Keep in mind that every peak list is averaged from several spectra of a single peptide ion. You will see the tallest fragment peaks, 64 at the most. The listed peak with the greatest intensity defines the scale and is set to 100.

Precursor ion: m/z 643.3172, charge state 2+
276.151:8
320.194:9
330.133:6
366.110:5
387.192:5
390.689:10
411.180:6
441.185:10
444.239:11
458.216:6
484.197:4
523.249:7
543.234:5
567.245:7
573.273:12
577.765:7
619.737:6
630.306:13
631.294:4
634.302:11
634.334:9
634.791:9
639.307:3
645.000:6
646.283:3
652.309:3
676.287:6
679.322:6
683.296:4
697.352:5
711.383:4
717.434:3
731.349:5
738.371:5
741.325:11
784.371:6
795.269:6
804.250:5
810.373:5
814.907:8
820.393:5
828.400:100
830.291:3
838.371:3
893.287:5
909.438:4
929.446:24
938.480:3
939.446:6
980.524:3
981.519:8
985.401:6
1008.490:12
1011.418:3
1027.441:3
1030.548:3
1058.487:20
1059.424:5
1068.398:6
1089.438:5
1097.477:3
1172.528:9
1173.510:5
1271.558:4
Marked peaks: 276.151 is y2, 444.239 is y4, 573.273 is y5, 630.306 is y6, 731.349 is y7, 828.400 is y8, 929.446 is y9, 1058.487 is y10, 1172.528 is y11, 458.216 is b4, 939.446 is b9, 577.765 is y11-H2O^2, 441.185 is b4-NH3, 634.302 is p-H2O^2, 634.791 is p-NH3^2
ID: INETPTGEPAEK (0.99)
Calculated mass: 1284.6198 Da; Matched intensity: 49%; Backbone bonds with an ion: 10 of 11

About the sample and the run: Sample from Zea mays. Dissociation method: CID.